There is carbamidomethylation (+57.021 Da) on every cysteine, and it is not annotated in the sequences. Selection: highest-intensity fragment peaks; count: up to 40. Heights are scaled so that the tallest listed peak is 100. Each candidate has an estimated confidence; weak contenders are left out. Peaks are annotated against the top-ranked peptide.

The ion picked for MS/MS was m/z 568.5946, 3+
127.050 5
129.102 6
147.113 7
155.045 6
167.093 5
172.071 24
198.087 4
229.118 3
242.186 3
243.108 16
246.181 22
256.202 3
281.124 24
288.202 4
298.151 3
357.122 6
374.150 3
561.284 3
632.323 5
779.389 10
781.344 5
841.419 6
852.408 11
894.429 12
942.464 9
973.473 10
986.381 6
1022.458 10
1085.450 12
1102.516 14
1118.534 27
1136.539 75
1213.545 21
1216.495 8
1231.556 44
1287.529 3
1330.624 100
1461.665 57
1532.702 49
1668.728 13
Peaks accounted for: 129.10 is y1-H2O, 147.11 is y1, 155.05 is b2-NH3, 172.07 is b2, 229.12 is VE internal, 243.11 is b3, 246.18 is y2, 357.12 is b4-NH3, 374.15 is b4, 561.28 is y5, 632.32 is y6, 779.39 is y7, 973.47 is y9, 1102.52 is y10, 1213.55 is y11-H2O, 1231.56 is y11, 1330.62 is y12, 1461.67 is y13, 1532.70 is y14
Best match: GNAMVEEGHFAAEDVK
Posterior probability: 0.99
Molecular formula: C72H110N20O26S
Theoretical neutral mass: 1702.7621 Da
Share of listed intensity explained: 62%
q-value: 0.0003
From protein: Spectrin alpha chain, non-erythrocytic 1 (Sptan1, P16546)
Organism: Mus musculus
Order not shown by the fragments: G1-N2, G8-H9, A12-D14

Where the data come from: Sample source (organism): Mus musculus. Sample details: material: CD4+ effector T cells; extract: Strep-Tactin affinity purification of PD-1 complexes. Enzyme: trypsin. Instrument used: Orbitrap Fusion Lumos. Fragments with a clear isotope pattern were recalculated as singly charged ions.